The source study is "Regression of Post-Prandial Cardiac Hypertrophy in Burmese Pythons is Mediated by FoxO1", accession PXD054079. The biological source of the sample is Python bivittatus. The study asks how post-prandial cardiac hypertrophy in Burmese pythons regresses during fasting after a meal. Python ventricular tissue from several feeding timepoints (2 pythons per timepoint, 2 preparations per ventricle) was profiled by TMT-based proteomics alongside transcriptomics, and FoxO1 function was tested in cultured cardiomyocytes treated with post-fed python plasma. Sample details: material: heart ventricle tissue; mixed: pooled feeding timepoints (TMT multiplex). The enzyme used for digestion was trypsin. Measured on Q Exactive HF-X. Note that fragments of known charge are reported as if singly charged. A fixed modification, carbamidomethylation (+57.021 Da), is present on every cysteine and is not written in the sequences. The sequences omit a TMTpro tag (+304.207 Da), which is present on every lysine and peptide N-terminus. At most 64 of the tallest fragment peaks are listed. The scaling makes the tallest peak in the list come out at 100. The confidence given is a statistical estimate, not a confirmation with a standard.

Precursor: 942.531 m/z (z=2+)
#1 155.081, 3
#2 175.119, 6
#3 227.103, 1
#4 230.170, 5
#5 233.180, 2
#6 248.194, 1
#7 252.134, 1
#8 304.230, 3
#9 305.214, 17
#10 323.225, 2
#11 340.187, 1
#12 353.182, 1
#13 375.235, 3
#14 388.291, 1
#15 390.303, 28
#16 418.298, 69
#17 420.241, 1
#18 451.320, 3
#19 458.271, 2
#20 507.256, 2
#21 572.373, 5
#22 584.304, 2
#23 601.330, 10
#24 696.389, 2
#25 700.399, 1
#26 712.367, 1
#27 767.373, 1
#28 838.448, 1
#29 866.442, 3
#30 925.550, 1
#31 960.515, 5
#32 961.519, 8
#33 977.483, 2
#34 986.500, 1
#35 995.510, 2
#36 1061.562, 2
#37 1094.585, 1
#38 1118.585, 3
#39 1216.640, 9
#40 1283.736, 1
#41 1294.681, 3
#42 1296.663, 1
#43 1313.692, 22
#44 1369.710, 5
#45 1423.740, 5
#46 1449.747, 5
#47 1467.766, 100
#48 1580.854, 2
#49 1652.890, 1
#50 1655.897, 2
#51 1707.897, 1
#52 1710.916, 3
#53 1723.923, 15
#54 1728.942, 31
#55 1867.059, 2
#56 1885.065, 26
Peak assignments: 175.119 = y1 | 375.235 = y3 | 601.330 = y5 | 700.399 = y6 | 960.515 = y8 | 1061.562 = y9 | 1118.585 = y10 | 1369.710 = y13 | 418.298 = b1 | 572.373 = b3 | 1283.736 = b10 | 584.304 = y5-17 | 1294.681 = y12-18 | 1449.747 = y14-17 | 390.303 = a1 | 252.134 = int(PGP) | 340.187 = int(PEI) | 353.182 = int(PPGT) | 507.256 = int(PGPPGT) | 305.214 = whole tag
Proposed sequence: LPGPPGTPYVPEISR (confidence 0.99)
Modifications: only the fixed ones | Elemental formula: C81[13C]7H139N19[15N]2O24 | Theoretical neutral mass: 1883.0477 Da | Explained intensity: 39% | Backbone bonds with an ion: 10 of 14 | Measured neutral mass: 1883.047 Da | Order not fixed by the main ion series: P8-Y9, P11-E12, I13-S14